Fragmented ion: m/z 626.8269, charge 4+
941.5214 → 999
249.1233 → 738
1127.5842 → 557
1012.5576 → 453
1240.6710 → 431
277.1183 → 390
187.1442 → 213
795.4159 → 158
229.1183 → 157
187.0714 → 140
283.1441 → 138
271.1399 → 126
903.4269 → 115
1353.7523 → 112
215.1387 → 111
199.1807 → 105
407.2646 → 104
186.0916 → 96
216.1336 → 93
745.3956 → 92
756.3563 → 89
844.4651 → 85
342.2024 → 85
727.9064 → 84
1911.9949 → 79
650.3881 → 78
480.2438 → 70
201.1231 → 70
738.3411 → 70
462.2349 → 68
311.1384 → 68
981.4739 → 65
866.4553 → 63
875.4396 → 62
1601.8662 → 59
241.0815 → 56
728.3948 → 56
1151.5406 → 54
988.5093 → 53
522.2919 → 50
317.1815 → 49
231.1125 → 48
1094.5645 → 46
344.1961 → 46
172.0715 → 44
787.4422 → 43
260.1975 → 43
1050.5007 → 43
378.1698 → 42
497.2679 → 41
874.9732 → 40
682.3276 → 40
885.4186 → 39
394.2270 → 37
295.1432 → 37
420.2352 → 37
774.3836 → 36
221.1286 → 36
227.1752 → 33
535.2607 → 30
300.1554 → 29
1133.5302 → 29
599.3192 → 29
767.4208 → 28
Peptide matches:
1) FETSKYFFTLIDAPGHKDFIK | confident
Chemical formula: C121H174N26O32; Calculated monoisotopic mass: 2503.2787 Da; Mass error: -0.1 ppm; Explained intensity: 84%; Bond coverage: 17 of 20; Source protein: Elongation factor 1-alpha (ef1a, A0A060HQ54); Position in protein: 82-102; Taxon: Nitrososphaera viennensis; Precursor neutral mass: 2503.278 Da; Order not shown by the fragments: F1-E2, S4-K5, I20-K21
Identified fragments: 941.5214 [y8], 249.1233 [a2], 1127.5842 [y10], 1012.5576 [y9], 1240.6710 [y11], 277.1183 [b2], 187.1442 [int(TL-CO)], 229.1183 [int(ID)], 187.0714 [int(DA)], 283.1441 [int(YF-CO)], 903.4269 [b7], 1353.7523 [y12], 215.1387 [int(TL)], 199.1807 [int(LI-CO)], 407.2646 [y3], 216.1336 [int(SK)], 756.3563 [b6], 844.4651 [y7], 342.2024 [int(LID)], 727.9064 [y13++], 1911.9949 [y16], 650.3881 [y5], 480.2438 [int(TSKY)], 201.1231 [int(ID-CO)], 738.3411 [b6-H2O], 311.1384 [int(YF)], 866.4553 [y15-NH3++], 1601.8662 [y14], 1151.5406 [b9], 522.2919 [y4], 317.1815 [y5-NH3++], 787.4422 [y6], 260.1975 [y2], 1050.5007 [b8], 378.1698 [b3], 874.9732 [y15++], 682.3276 [int(PGHKDF)], 885.4186 [b7-H2O], 394.2270 [y6++], 295.1432 [int(FF)], 420.2352 [int(PGHK)], 227.1752 [int(LI)], 535.2607 [int(PGHKD)], 300.1554 [int(IDA)], 1133.5302 [b9-H2O]

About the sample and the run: Sample origin: Nitrososphaera viennensis EN76. Sample conditions: strain: EN76; material: cells; treatment: copper limitation (TETA chelator); time: 13 days; extract: TRIzol protein extract. The proteins were cleaved with trypsin. The instrument was Q Exactive Plus. Fragment peaks have been charge-reduced to 1+ wherever their charge could be determined.